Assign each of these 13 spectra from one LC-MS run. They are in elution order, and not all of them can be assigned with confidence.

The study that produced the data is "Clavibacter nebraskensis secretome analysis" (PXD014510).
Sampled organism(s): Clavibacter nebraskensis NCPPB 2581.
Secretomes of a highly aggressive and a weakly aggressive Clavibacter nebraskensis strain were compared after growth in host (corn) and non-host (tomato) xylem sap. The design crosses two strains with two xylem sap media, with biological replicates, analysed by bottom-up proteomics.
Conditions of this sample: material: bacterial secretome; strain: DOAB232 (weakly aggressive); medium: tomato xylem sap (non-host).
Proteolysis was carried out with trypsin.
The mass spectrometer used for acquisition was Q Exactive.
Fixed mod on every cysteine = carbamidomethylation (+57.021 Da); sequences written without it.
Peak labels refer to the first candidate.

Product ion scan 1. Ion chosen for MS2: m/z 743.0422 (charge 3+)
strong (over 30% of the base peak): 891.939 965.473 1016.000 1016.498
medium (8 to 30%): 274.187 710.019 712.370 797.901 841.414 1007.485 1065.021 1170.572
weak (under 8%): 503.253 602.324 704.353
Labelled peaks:
274.187 y2
503.253 y5
602.324 y6
710.019 y21^3
712.370 y14^2
797.901 y16^2
841.414 y17^2
891.939 y18^2
965.473 y19^2
1007.485 y20-NH3^2
1016.000 y20^2
1016.498 y20^2 13C
1170.572 y12
Rank 1: VPTFTSGNPRPASSPEVGGDVR
Posterior probability: 0.90
Error: +0.8 ppm | Share of listed intensity explained: 95% | Protein: Extracellular nuclease (CMN_00751, A0AAI9EJP9) | Order taken from the database: G7-N8, P9-R10, P11-E16, G18-D20, V21-R22

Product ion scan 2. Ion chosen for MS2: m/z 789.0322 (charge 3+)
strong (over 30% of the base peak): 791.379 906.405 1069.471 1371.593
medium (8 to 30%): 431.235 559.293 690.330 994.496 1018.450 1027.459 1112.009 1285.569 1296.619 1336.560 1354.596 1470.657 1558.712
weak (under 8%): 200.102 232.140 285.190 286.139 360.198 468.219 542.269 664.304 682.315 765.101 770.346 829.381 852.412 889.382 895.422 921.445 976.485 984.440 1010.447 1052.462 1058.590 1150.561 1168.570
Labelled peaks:
200.102 b3
232.140 y2
286.139 GID internal
360.198 y3
431.235 y4
542.269 y5-NH3
559.293 y5
690.330 y6
770.346 y14-H2O^2
791.379 y7
829.381 b17-H2O^2
889.382 y8-NH3
895.422 b10
906.405 y8
976.485 b11-H2O
994.496 b11
1018.450 y19-NH3^2
1069.471 y9
1112.009 y21^2
1296.619 b14
1371.593 y12
1470.657 y13
Rank 1: AAGIDVGSHSVSSQYDTMQAQGR
Posterior probability: 0.99
Error: -0.7 ppm | Share of listed intensity explained: 80% | Protein: Conserved secreted protein, NPL/P60 family (CMN_00800, A0AAI8ZH03) | Order taken from the database: I4-S10, S12-Q14, G22-R23

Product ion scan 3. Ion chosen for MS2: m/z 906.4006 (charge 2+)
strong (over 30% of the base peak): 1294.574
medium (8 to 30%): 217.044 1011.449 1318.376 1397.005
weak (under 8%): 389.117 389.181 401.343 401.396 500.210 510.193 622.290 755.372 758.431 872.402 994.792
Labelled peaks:
500.210 b6-H2O
622.290 y5
1011.449 y9
1294.574 y12
Rank 1: SGSGTQPADGQGFFNADR
Posterior probability: 0.60

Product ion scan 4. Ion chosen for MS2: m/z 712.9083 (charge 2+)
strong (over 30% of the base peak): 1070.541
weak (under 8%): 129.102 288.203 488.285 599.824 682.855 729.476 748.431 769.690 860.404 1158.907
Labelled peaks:
288.203 y2
488.285 y4
599.824 y10^2
860.404 y7
1070.541 y9
Rank 1: LIKPLQEDAELR
Posterior probability: 0.90
Error: -1.0 ppm | Share of listed intensity explained: 90% | Protein: Peptide ABC transporter, substrate-binding protein (CMN_02153, A0AAI9EJS1) | Order taken from the database: P4-L5, Q6-D8, A9-E10, L11-R12

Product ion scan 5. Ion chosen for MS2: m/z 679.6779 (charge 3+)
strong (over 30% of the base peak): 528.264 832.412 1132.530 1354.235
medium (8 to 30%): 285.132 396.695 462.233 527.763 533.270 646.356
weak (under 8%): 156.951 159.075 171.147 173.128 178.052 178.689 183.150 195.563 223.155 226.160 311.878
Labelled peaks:
462.233 y4
533.270 y5
646.356 y6
1132.530 y11
Rank 1: VVDPLGNPIDGQGEIATEGR
Posterior probability: 0.90
Error: -2.7 ppm | Share of listed intensity explained: 33% | Protein: ATP synthase subunit alpha (atpA, A0AAI9EK26) | Order taken from the database: V1-I9, D10-E14, T17-R20

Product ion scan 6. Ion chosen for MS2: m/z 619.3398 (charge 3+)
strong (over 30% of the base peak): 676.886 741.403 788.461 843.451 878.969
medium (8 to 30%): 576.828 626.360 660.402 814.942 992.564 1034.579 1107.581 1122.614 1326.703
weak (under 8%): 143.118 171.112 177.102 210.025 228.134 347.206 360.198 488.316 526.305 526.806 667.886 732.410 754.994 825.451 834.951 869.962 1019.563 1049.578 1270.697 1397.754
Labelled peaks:
143.118 a2
171.112 b2
228.134 b3
360.198 y3
526.305 y9^2
576.828 y10^2
626.360 y11^2
667.886 y12-H2O^2
676.886 y12^2
741.403 y13^2
814.942 y14^2
843.451 y15^2
869.962 y16-H2O^2
878.969 y16^2
1034.579 y9-NH3
Rank 1: VAGFETVTPLLRPDGQR
Posterior probability: 0.99
Error: +1.3 ppm | Share of listed intensity explained: 69% | Protein: Levansucrase (sacB, A0AAI9EJJ2) | Order taken from the database: P9-D14, G15-R17

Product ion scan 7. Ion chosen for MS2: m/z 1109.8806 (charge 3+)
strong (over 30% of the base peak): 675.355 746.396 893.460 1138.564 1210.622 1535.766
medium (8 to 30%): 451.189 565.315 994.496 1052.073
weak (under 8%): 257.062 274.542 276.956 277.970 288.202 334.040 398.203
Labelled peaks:
675.355 y7
746.396 y8
893.460 y9
1138.564 b12
1535.766 b17
Rank 1: TAVDAGTRPATPAPASAPDIAEESSAFAPGAFGAR
Posterior probability: 0.60

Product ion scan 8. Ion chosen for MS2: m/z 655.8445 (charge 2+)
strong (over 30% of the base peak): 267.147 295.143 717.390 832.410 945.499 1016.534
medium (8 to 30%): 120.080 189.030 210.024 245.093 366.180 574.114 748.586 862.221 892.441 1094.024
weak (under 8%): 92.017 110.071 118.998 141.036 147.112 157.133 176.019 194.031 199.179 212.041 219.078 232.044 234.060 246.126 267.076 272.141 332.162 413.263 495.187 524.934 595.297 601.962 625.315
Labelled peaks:
120.080 imm. F
147.112 y1
219.078 SM internal
267.147 a2
295.143 b2
366.180 b3
717.390 y7
832.410 y8
945.499 y9
1016.534 y10
Rank 1: FFAIDGPSMVVK
Posterior probability: 0.90
Error: +0.3 ppm | Share of listed intensity explained: 68% | Protein: Pyruvate dehydrogenase E1 component (aceE, A0AAI9EKC6) | Order taken from the database: G6-V11

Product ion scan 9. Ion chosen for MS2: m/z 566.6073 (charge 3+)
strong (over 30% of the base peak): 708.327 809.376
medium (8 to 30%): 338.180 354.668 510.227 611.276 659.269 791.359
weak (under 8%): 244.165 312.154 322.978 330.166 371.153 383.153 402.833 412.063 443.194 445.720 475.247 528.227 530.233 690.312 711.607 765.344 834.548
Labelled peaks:
312.154 b3-H2O
330.166 b3
338.180 y2
354.668 y6^2
371.153 PTGD internal
445.720 y8-H2O^2
510.227 y4
528.227 b5-H2O
611.276 y5
659.269 b6-H2O
690.312 y6-H2O
708.327 y6
791.359 y7-H2O
809.376 y7
Rank 1: ESLESMLVTPTGDYR
Posterior probability: 0.90
Error: +1.3 ppm | Share of listed intensity explained: 87% | Protein: Extracellular nuclease (CMN_00751, A0AAI9EJP9) | Order taken from the database: E1-L3, E4-V8, G12-D13, Y14-R15

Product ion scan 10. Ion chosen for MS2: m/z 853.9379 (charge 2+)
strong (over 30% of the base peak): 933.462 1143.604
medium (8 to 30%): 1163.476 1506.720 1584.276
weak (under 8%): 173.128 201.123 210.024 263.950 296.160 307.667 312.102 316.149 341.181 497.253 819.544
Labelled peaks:
173.128 a2
201.123 b2
316.149 b3
933.462 y9
1143.604 y11
1506.720 y14
Rank 1: TVDFTPLPADAADFVK
Posterior probability: 0.90
Error: +2.9 ppm | Share of listed intensity explained: 73% | Protein: Succinate dehydrogenase flavoprotein subunit (sdhA, A0AAI9EII6) | Order taken from the database: T1-V2, F4-T5, P6-L7, P8-K16

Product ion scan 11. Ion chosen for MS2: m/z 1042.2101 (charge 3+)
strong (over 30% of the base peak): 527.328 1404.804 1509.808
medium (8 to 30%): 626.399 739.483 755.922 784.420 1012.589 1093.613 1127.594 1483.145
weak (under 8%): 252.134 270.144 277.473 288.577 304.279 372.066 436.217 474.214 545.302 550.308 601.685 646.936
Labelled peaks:
252.134 PAT-H2O internal
270.144 PAT internal
527.328 y5
626.399 y6
739.483 y7
784.420 b8
1012.589 y10
1127.594 y11
1509.808 y15
Rank 1: TGEAIAQLAYNADSPLPATLDDSALVPGVVR
Posterior probability: 0.60

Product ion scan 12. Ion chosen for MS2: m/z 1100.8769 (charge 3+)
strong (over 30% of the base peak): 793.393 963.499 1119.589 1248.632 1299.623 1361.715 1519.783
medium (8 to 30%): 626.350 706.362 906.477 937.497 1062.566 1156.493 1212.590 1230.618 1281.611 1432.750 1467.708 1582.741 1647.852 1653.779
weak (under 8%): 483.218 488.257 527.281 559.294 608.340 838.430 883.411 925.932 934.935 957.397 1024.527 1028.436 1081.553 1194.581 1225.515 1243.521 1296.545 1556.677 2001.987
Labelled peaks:
483.218 PADAQ internal
488.257 y5
527.281 b5
559.294 y6
608.340 b6-H2O
626.350 b6
706.362 y7
793.393 y8
838.430 b8
906.477 y9
937.497 b9
963.499 y10
1024.527 b10
1062.566 y11
1081.553 b11
1119.589 y12
1194.581 b12-H2O
1212.590 b12
1230.618 y13-H2O
1248.632 y13
1281.611 b13-H2O
1299.623 b13
1361.715 y14
1432.750 y15
1467.708 b15
1519.783 y16
1582.741 b16
1647.852 y17
1653.779 b17
2001.987 y21
Rank 1: TPTVQVPDVSGMSPADAQSAIEGVGLSFAQGGAR
Posterior probability: 0.99
Error: -0.1 ppm | Share of listed intensity explained: 92% | Protein: Penicillin-binding protein (pbpD, A0AAI8ZH31) | Order taken from the database: T1-Q5, P7-D8, P14-A15, Q30-R34

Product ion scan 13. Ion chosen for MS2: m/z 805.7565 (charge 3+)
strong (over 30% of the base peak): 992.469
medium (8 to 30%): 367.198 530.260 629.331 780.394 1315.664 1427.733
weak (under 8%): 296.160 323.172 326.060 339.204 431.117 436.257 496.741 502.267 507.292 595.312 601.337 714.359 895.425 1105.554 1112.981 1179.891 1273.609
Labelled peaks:
296.160 b3-NH3
323.172 APGP internal
339.204 LAPG internal
367.198 b4-NH3
436.257 PGPAI internal
496.741 y9^2
530.260 b5-NH3
595.312 y5
629.331 b6-NH3
714.359 y14^2
780.394 y7
895.425 y8
992.469 y9
1105.554 y10
1427.733 y14
Rank 1: QLAAYVASLAPGPAIPDGQYLDGK
Posterior probability: 0.90
Error: -0.2 ppm | Share of listed intensity explained: 87% | Protein: Cytochrome bc1 complex cytochrome c subunit (qcrC, A0AAI8ZIN2) | Order taken from the database: Q1-A10, P11-A14, G18-Q19, Y20-K24